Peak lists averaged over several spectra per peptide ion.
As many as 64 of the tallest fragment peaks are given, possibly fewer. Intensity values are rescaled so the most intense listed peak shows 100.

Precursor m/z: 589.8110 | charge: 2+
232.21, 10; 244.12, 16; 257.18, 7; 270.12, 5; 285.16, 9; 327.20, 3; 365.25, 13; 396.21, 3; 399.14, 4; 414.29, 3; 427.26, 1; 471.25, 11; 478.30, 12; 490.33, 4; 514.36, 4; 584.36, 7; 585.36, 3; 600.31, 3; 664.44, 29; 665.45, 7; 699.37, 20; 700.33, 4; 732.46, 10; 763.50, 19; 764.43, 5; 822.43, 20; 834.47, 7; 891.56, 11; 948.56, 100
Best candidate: TEGGAVWL[Label:13C(6)]DPK (prob. 0.99)
Intensity explained: 62% | Source protein: Tyrosine--tRNA ligase (tyrS, P0AGJ9)
Fragment assignments: 244.12 -> y2 | 270.12 -> b3-H2O | 327.20 -> b4-H2O | 399.14 -> b5-NH3 | 478.30 -> y4 | 664.44 -> y5 | 665.45 -> y5 iso1 | 763.50 -> y6 | 764.43 -> y6 iso1 | 834.47 -> y7 | 891.56 -> y8 | 948.56 -> y9

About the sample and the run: Sample species: Escherichia coli. Ions fragmented via HCD. Expect fragment mass errors of up to 0.5 m/z.